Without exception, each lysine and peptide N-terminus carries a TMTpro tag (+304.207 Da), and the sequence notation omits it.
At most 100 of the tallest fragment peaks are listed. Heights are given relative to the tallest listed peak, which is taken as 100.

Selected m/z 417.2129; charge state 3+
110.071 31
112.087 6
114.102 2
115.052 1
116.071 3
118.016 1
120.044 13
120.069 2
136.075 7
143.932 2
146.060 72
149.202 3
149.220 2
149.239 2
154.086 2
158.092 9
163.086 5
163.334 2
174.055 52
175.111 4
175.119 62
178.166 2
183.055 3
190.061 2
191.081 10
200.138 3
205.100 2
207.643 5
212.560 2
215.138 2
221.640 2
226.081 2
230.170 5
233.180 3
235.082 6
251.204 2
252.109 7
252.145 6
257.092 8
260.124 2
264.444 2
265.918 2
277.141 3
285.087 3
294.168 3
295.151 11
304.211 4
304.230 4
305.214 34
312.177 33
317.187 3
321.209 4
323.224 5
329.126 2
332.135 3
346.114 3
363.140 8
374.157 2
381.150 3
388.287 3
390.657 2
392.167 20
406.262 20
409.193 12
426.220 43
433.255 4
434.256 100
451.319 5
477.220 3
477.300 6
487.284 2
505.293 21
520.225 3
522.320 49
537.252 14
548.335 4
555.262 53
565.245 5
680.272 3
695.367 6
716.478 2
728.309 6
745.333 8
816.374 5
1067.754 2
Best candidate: EAW(+3.99)ENHR, 0.90
Formula: C47[13C]7H81N15[15N]2O17
Intensity explained: 57%
Cleavages seen: 6 of 6
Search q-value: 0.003
From protein: Ubiquitin carboxyl-terminal hydrolase 4 (Usp4, P35123)
Position in protein: 434-440
Species: Mus musculus
Neutral mass: 1248.617 Da
Ion assignments: y1+ at 175.119 | y2+ at 312.177 | y3+ at 426.220 | y4+ at 555.262 | y5+ at 745.333 | y6+ at 816.374 | b1+ at 434.256 | b2+ at 505.293 | b3+ at 695.367 | y1-NH3+ at 158.092 | y2-H2O+ at 294.168 | y2-NH3+ at 295.151 | y3-NH3+ at 409.193 | y3-NH3++ at 205.100 | y4-H2O+ at 537.252 | y5-NH3+ at 728.309 | b2-H2O+ at 487.284 | a1+ at 406.262 | a2+ at 477.300 | int(NH) at 252.109 | int(ENH-H2O) at 363.140 | int(ENH) at 381.150 | imm. H at 110.071 | imm. R-NH3 at 112.087 | tag ion at 305.214

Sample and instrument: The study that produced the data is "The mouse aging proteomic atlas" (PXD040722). Source species: Mus musculus. Sample conditions: strain: C57BL/6J; genotype: wild type; mixed in run: ages 6, 15, 24 and 30 months. Protease for the digest: trypsin. Acquisition instrument: Orbitrap Fusion Lumos.